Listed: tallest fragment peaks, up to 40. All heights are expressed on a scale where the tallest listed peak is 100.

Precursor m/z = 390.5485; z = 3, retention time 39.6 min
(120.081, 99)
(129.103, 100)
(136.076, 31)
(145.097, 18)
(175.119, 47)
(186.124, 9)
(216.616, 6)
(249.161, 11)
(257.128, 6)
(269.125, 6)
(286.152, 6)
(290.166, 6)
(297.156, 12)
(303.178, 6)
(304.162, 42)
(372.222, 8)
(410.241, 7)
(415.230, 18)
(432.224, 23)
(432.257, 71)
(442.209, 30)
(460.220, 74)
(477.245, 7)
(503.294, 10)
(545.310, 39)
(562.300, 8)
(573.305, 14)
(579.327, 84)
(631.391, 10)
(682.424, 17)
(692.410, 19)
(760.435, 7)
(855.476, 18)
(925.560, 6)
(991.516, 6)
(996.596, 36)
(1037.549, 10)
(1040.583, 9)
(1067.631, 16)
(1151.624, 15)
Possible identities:
  EGKYIFKER, 99%
PTMs: none | Molecular formula: C54H84N14O15 | Precursor mass error: -0.3 ppm | Cleavages seen: 7 of 8 | Protein match: Activating signal cointegrator 1 complex subunit 1 (ASCC1, Q8N9N2) | Residues whose order the peaks leave open: G2-K3
Fragment ions: 175.12: y1 +R, 304.16: y2 +E, 432.26: y3 +K, 579.33: y4 +F, 290.17: y4++, 692.41: y5 +I, 855.48: y6 +Y, 1040.58: y8 +GK, 286.15: y2-H2O, 415.23: y3-NH3, 562.30: y4-NH3, 297.16: b3-H2O, 460.22: b4-H2O, 573.31: b5-H2O, 186.12: GK internal, 120.08: F immonium, 136.08: Y immonium

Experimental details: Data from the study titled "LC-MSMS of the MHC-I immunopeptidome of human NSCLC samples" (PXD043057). The sample was taken from Homo sapiens. Sample details: material: lung tumor tissue; clinical group: non-small cell lung carcinoma; extract: MHC class I immunoprecipitation (W6/32), eluted peptides. Enzyme: none (no digestion step). Acquisition was done on orbitrap.